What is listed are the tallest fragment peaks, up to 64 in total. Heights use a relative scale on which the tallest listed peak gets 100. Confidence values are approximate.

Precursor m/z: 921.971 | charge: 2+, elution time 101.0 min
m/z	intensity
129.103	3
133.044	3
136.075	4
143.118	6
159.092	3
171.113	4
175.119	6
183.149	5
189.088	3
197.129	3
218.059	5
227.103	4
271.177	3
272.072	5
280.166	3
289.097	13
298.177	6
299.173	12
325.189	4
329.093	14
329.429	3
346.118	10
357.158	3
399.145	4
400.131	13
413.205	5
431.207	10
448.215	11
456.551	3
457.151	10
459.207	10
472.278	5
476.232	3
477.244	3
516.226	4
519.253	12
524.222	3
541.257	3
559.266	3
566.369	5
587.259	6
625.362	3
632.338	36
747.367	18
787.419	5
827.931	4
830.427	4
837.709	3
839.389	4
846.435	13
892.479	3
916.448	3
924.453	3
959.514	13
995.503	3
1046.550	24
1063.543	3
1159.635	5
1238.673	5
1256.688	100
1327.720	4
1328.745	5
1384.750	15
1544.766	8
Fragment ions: 1256.69 y(12), 632.34 y(6), 1046.55 y(10), 747.37 y(7), 1384.75 y(14), 289.10 internal QC[Carbamidomethyl], 846.44 y(8), 959.51 y(9), 519.25 y(5), 299.17 b(3), 448.22 y(4), 346.12 internal QC[Carbamidomethyl]G, 431.21 a(4), 459.21 b(4), 1544.77 y(15), 143.12 a(2), 175.12 y(1), 298.18 internal PLS, 587.26 b(6), 218.06 internal C[Carbamidomethyl]G, 1238.67 y(12)-H2O, 1159.64 y(11), 1327.72 y(13), 171.11 b(2), 516.23 b(5), 559.27 a(6), 271.18 a(3), 133.04 immonium C(cam), 280.17 internal PLS-H2O
Proposed peptide: GLQC[Carbamidomethyl]GAPLSLVDLAGSER
Probability correct: 99%
PTMs: carbamidomethylation on C4
Elemental formula: C77H131N23O27S
Matched intensity: 71%
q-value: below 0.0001
Protein match: Kinesin-like protein KIFC1 (KIFC1, Q9BW19)
Protein positions: 554-571
Species: Homo sapiens
Precursor neutral mass: 1841.927 Da

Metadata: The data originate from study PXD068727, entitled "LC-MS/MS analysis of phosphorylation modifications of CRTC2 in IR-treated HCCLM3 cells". Organism of origin: Homo sapiens. Sample conditions: strain: HCCLM3; material: cells; treatment: ionizing irradiation; extract: CRTC2 pull-down, tryptic digest. The sample was digested using trypsin. Fragmentation: HCD; instrument: Orbitrap Eclipse.